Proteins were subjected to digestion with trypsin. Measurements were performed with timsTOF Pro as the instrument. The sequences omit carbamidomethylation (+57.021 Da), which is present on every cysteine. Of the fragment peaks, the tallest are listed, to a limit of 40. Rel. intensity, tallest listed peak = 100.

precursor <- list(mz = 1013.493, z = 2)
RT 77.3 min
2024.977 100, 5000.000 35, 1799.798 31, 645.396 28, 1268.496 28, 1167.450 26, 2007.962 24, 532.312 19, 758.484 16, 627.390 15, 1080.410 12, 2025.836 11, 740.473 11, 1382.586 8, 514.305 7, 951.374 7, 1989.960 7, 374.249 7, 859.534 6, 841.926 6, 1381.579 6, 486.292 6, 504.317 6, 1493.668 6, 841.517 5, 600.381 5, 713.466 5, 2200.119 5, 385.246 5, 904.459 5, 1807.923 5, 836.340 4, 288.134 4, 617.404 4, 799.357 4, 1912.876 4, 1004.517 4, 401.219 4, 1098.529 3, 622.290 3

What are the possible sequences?
* LIFGTLLTSEDCDDAVEK: 99%

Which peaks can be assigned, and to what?
| m/z | ion |
|---|---|
| 374.25 | b3 |
| 385.25 | int. GTLL |
| 504.32 | a5 |
| 514.31 | b5-H2O |
| 532.31 | b5 |
| 617.40 | a6 |
| 627.39 | b6-H2O |
| 645.40 | b6 |
| 740.47 | b7-H2O |
| 758.48 | b7 |
| 836.34 | y7 |
| 841.52 | b8-H2O |
| 859.53 | b8 |
| 951.37 | y8 |
| 1080.41 | y9 |
| 1167.45 | y10 |
| 1268.50 | y11 |
| 1381.58 | y12 |
| 1382.59 | y12 13C |
| 1799.80 | y16 |
| 1912.88 | y17 |

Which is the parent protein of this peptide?
MI domain-containing protein (OKA104_LOCUS1916, A0A818Y4V7, Adineta steineri), residues 620 to 637 (other genes whose proteins hold it: 5).